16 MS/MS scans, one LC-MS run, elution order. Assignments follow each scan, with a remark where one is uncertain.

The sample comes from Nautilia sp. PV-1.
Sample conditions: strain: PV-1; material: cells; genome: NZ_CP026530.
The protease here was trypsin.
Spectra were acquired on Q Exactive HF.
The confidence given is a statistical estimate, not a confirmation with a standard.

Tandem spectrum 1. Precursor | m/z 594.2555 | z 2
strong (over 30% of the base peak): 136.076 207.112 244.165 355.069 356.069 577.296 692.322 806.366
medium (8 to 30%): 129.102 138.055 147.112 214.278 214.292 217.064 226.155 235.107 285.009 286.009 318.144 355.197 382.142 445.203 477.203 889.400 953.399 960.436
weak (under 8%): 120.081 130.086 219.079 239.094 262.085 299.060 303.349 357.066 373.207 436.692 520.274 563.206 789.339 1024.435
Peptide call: YAM[Oxidation]NN[Deamidated]GFEPK
Match probability: 99%
Fragment matches:
Imm-Y: 136.076
y2: 244.165
a2: 207.112
y7: 806.366
y5: 577.296
y6: 692.322
b2: 235.107
y1-H2O: 129.102
y3-H2O: 355.197
y1: 147.112
y2-H2O: 226.155
y8-CH4SO: 889.400
b3: 382.142
y8: 953.399
b3-CH4SO: 318.144
y8-CH4SO^2: 445.203
y8^2: 477.203
y9-CH4SO: 960.436
y4: 520.274
y9: 1024.435
y1-NH3: 130.086
y7-NH3: 789.339
Imm-F: 120.081
internal-AM[Oxidation]: 219.079
internal-M[Oxidation]N: 262.085
y3: 373.207

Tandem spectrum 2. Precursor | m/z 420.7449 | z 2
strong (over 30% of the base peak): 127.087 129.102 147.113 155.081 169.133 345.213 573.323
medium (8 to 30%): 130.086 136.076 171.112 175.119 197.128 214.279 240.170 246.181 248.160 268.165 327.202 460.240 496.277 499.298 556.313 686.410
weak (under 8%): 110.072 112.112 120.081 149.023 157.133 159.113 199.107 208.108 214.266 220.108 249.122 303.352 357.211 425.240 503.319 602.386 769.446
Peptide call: [Delta:H(2)C(2)]-AGIIDPTK
Match probability: 80%
Fragment matches:
y3: 345.213
b2: 155.081
y5: 573.323
y1-H2O: 129.102
y1: 147.113
a2: 127.087
b3: 268.165
y1-NH3: 130.086
y4: 460.240
y2: 248.160
internal-GI: 171.112
a3: 240.170
y6: 686.410
y3-H2O: 327.202
b5: 496.277
internal-PT: 199.107

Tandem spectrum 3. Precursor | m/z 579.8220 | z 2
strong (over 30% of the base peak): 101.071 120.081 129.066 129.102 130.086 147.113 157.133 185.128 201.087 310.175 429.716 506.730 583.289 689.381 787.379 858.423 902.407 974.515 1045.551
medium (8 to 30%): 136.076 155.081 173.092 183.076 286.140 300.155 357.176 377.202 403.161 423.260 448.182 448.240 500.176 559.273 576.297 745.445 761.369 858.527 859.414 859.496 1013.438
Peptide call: IAN[Deamidated]GILQATEK
Match probability: 99%
Fragment matches:
Imm-Q: 101.071
y6: 689.381
a2: 157.133
y1: 147.113
y9: 974.515
y1-H2O: 129.102
b2: 185.128
y10: 1045.551
y1-NH3: 130.086
y4: 448.240
y5: 576.297
y3: 377.202
b3: 300.155
internal-N[Deamidated]GI: 286.140
b4: 357.176
y5-NH3: 559.273

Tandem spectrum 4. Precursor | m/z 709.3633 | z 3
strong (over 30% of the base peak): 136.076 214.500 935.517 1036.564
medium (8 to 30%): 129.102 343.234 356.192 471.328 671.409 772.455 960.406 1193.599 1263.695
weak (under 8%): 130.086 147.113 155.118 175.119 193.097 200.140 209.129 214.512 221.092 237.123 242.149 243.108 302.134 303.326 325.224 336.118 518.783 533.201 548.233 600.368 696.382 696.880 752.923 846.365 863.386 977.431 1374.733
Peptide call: YGN[Deamidated]NTALQNITYTAEKPVK
Match probability: 90%
Also possible: YGNN[Deamidated]TALQNITYTAEKPVK, probability 10%
The peaks do not settle the modification site.
Fragment matches under the best match:
Imm-Y: 136.076
y9: 1036.564
y8: 935.517
y3: 343.234
y7: 772.455
y1-H2O: 129.102
y4: 471.328
y11: 1263.695
y6: 671.409
b9-NH3: 960.406
internal-LQN: 356.192
b3: 336.118
a2: 193.097
b9: 977.431
b8-NH3: 846.365
internal-QN: 243.108
internal-LQ: 242.149
y1-NH3: 130.086
y1: 147.113
y3-H2O: 325.224
b8: 863.386
y13^2: 752.923
b2: 221.092
y12^2+i: 696.880
b5-H2O: 533.201
y5: 600.368
y9^2: 518.783
y12^2: 696.382
internal-TAE: 302.134
y12-NH3: 1374.733

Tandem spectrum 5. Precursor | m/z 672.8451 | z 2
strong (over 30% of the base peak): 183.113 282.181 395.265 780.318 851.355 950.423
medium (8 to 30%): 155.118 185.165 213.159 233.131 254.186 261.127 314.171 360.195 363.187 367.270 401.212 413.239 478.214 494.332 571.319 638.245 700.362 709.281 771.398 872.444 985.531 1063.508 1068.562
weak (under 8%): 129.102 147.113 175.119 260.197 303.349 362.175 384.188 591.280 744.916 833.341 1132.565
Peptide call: [Delta:H(2)C(2)]-VGVLVAAAC[Carbamidomethyl]DSEK
Match probability: 90%
Fragment matches:
b3: 282.181
y8: 851.355
b2: 183.113
b4: 395.265
y9: 950.423
y7: 780.318
y6: 709.281
internal-VL-CO: 185.165
y10: 1063.508
b5: 494.332
a4: 367.270
internal-VL: 213.159
y5: 638.245
a2: 155.118
y3: 363.187
a3: 254.186
y4: 478.214
y1-H2O: 129.102
y8-H2O: 833.341
y1: 147.113

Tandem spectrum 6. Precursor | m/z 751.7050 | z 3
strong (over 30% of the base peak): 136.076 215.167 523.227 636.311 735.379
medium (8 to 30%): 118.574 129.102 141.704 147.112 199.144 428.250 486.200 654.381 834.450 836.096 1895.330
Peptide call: VVASAVANGGYDANEVVITSC[Carbamidomethyl]R via the M+1 peak
Match probability: 90%
Fragment matches:
y6: 735.379
y5: 636.311
Imm-Y: 136.076
y4: 523.227
b2: 199.144
y7: 834.450
b5: 428.250

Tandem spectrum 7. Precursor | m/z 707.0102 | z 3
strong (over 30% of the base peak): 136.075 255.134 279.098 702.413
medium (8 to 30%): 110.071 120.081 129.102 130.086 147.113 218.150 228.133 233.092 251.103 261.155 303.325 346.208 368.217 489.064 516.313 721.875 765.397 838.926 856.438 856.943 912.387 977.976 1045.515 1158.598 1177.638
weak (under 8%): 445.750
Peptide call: YDYFSAGHSSTSISVAVGAAK via the M+1 peak
Match probability: 99%
Fragment matches:
Imm-Y: 136.075
y8: 702.413
b2: 279.098
y1-H2O: 129.102
y4: 346.208
a2: 251.103
y6: 516.313
y16^2: 721.875
Imm-H: 110.071
y17^2: 765.397
Imm-F: 120.081
y2: 218.150
y13: 1177.638
y20^2: 977.976
y18^2: 838.926
internal-AVG: 228.133
y1: 147.113
y1-NH3: 130.086

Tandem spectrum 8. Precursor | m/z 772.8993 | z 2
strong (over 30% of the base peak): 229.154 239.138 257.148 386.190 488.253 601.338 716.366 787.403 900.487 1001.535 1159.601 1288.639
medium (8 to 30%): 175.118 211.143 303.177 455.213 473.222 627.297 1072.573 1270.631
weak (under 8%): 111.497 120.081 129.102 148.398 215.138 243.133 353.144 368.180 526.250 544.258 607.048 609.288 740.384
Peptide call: [Acetyl]-TLESATLADLGQAGR
Match probability: 80%
Fragment matches:
a2: 229.154
y12: 1159.601
y8: 787.403
y10: 1001.535
y9: 900.487
y6: 601.338
b2: 257.148
b2-H2O: 239.138
y13: 1288.639
y5: 488.253
y7: 716.366
b3: 386.190
b6-H2O: 627.297
y11: 1072.573
y13-H2O: 1270.631
b4: 473.222
y3: 303.177
y1: 175.118
b4-H2O: 455.213
b5: 544.258
b3-H2O: 368.180
b5-H2O: 526.250
internal-LE: 243.133
b7-H2O: 740.384
internal-TL: 215.138

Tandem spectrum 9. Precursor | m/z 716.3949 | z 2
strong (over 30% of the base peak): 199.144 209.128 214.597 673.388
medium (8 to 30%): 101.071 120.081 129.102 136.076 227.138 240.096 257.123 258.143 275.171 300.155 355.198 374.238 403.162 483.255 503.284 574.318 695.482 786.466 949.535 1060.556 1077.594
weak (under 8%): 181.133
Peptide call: [Acetyl]-ALQQYIVAEVQK
Match probability: 85%
Fragment matches:
a2: 199.144
b2-H2O: 209.128
y6: 673.388
y5: 574.318
Imm-Y: 136.076
y1-H2O: 129.102
b2: 227.138
y3: 374.238
y8: 949.535
b3: 355.198
Imm-Q: 101.071
y9: 1077.594
y2-NH3: 258.143
y2: 275.171
internal-VAE: 300.155
b4: 483.255
y7: 786.466
y9-NH3: 1060.556
y4: 503.284
internal-QQ: 257.123

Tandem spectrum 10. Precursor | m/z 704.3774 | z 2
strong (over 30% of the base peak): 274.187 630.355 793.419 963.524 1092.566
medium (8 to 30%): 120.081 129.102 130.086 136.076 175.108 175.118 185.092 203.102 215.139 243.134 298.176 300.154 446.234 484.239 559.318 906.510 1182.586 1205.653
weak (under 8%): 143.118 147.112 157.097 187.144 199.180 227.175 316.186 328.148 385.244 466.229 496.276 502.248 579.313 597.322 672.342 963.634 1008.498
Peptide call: unknown

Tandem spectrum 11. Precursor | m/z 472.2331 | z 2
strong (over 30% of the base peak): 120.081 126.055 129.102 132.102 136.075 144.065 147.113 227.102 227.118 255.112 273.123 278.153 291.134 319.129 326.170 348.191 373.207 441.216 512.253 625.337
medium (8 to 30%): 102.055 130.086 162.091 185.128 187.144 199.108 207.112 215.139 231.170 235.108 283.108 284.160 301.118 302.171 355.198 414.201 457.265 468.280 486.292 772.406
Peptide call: [Acetyl]-EFLAYMK
Match probability: 80%
Fragment matches:
y5: 625.337
y2: 278.153
y4: 512.253
a2: 291.134
y1: 147.113
Imm-Y: 136.075
y3: 441.216
internal-LAY: 348.191
a1: 144.065
y1-H2O: 129.102
Imm-F: 120.081
b2: 319.129
y1-NH3: 130.086
internal-AY: 235.108
b2-H2O: 301.118
Imm-E: 102.055
internal-AY-CO: 207.112
internal-LA: 185.128
y6: 772.406
b3-H2O: 414.201

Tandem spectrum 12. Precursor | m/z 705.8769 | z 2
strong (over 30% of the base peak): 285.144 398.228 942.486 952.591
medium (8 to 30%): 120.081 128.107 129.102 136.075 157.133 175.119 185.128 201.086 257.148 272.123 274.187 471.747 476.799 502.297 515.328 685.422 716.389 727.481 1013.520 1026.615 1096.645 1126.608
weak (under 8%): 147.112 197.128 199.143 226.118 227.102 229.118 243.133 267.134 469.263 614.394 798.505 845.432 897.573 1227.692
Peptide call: [Acetyl]-LELAPEVDVEVR
Match probability: 75%
Fragment matches:
y8: 942.486
b2: 285.144
b3: 398.228
y9: 1013.520
a2: 257.148
y10: 1126.608
y8^2: 471.747
a1: 128.107
y1: 175.119
y4: 502.297
y2: 274.187
internal-LA: 185.128
y6: 716.389
internal-LA-CO: 157.133
b2-H2O: 267.134
internal-EL: 243.133
b4: 469.263
internal-EV: 229.118
internal-PE: 227.102
y7: 845.432

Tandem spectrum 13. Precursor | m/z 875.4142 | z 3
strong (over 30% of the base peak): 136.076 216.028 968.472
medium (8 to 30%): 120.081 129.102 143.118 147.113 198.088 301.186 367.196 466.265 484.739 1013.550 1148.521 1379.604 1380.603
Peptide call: ASGLETDARAEYDYLPFEEVGYK via the M+1 peak
Match probability: 60%
Fragment matches:
y8: 968.472
Imm-Y: 136.076
b21-H2O^2: 1148.521
y8^2: 484.739
b3-H2O: 198.088
y1: 147.113
Imm-F: 120.081
b13: 1379.604
b13+i: 1380.603
y4: 466.265
y3: 367.196
y1-H2O: 129.102

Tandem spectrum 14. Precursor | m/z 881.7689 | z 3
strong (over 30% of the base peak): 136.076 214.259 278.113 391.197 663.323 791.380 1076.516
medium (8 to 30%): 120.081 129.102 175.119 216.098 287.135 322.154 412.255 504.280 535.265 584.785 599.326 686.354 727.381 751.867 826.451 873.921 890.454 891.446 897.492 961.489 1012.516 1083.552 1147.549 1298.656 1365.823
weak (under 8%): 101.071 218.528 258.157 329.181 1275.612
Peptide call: YNLLAQSGSYALSQAN[Deamidated]AVQQNVM[Oxidation]R
Match probability: 99%
Fragment matches:
b2: 278.113
b3: 391.197
y6: 791.380
Imm-Y: 136.076
y5: 663.323
y9: 1076.516
y4: 535.265
y6-CH4SO: 727.381
y9-CH4SO: 1012.516
y2: 322.154
y7: 890.454
y10: 1147.549
y8: 961.489
y7-CH4SO: 826.451
y10-CH4SO: 1083.552
internal-QS: 216.098
y1: 175.119
b6-NH3: 686.354
internal-NLLA: 412.255
y5-CH4SO: 599.326
y8-CH4SO: 897.492
internal-AQS: 287.135
b4: 504.280
y2-CH4SO: 258.157
y11: 1275.612
internal-LSQ: 329.181
Imm-Q: 101.071

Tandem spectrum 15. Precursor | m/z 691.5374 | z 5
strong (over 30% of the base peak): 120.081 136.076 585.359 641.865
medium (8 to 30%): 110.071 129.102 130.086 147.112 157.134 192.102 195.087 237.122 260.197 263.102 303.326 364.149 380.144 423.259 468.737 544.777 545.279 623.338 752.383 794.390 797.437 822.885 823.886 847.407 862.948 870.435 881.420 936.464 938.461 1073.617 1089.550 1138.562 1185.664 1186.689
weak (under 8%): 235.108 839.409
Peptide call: YTDFLAVGSHHITSDLSM[Oxidation]ALHTTPSEAEYIK via the M+3 peak
Match probability: 90%
Fragment matches:
Imm-Y: 136.076
Imm-F: 120.081
y1: 147.112
y1-H2O: 129.102
y5: 623.338
a2: 237.122
y1-NH3: 130.086
internal-DF: 263.102
y15^2: 847.407
b15^2: 822.885
b3: 380.144
y6: 752.383
internal-TDF: 364.149
y3: 423.259
y2: 260.197
y10: 1138.562
Imm-H: 110.071
y8: 936.464
y8^2: 468.737
y7: 839.409
internal-DF-CO: 235.108

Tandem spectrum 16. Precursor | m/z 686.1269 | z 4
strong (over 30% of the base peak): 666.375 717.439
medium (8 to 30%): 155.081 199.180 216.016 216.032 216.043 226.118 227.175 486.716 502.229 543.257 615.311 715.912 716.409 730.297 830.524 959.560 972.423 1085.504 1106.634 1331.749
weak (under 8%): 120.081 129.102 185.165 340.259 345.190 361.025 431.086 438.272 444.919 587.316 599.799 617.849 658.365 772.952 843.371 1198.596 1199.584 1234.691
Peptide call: N[Deamidated]GGKEENIELILVPGAFELPFGLKR
Match probability: 80%
Also possible: NGGKEEN[Deamidated]IELILVPGAFELPFGLKR, probability 15%
The peaks do not settle the modification site.
Fragment matches under the best match:
y12^2: 666.375
y6: 717.439
b9: 972.423
b10: 1085.504
internal-PGA: 226.118
y13^2+i: 716.409
y13^2: 715.912
y7: 830.524
y12: 1331.749
b10^2: 543.257
internal-LI: 227.175
internal-PGAFE: 502.229
b7: 730.297
internal-LI-CO: 199.180
y8: 959.560
internal-PG: 155.081
b9^2: 486.716
y9: 1106.634
internal-PGAFEL: 615.311
y11: 1234.691
b11: 1198.596
internal-LIL: 340.259
Imm-F: 120.081
y11^2: 617.849
b11^2: 599.799